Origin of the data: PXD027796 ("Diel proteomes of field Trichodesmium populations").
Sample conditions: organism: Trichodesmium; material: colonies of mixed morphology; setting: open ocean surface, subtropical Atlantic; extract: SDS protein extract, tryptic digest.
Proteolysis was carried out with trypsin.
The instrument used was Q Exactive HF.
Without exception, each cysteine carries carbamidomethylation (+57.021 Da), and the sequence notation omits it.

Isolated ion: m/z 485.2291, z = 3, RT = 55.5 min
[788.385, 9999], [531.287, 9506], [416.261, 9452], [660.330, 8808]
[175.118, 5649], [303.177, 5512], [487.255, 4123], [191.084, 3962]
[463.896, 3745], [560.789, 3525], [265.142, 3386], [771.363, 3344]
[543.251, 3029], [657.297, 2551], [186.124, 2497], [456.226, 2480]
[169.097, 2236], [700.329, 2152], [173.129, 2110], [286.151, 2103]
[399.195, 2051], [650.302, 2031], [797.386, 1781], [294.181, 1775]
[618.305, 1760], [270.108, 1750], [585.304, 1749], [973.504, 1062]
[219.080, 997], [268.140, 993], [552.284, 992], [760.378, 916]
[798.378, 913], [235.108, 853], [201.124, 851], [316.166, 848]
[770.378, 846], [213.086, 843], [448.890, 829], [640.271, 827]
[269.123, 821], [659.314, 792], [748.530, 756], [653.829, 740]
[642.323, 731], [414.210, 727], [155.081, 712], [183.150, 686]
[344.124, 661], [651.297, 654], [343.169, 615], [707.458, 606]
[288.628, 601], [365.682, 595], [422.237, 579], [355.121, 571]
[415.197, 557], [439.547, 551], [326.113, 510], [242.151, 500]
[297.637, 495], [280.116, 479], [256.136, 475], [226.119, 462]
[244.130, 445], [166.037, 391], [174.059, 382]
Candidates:
1. EREQNPDYQFK (high, 99%)
Modified residues: none
Chemical formula: C63H92N18O22
Precursor error: +1.5 ppm
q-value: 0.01
Stretches of unproven order: E1-R2, F10-K11
Fragment assignments: 268.140: b2-H2O; 269.123: b2-NH3; 286.151: b2; 294.181: y2; 399.195: y6++; 415.197: b3; 422.237: y3; 543.251: b4; 585.304: y4; 640.271: b5-NH3; 657.297: b5; 700.329: y5; 797.386: y6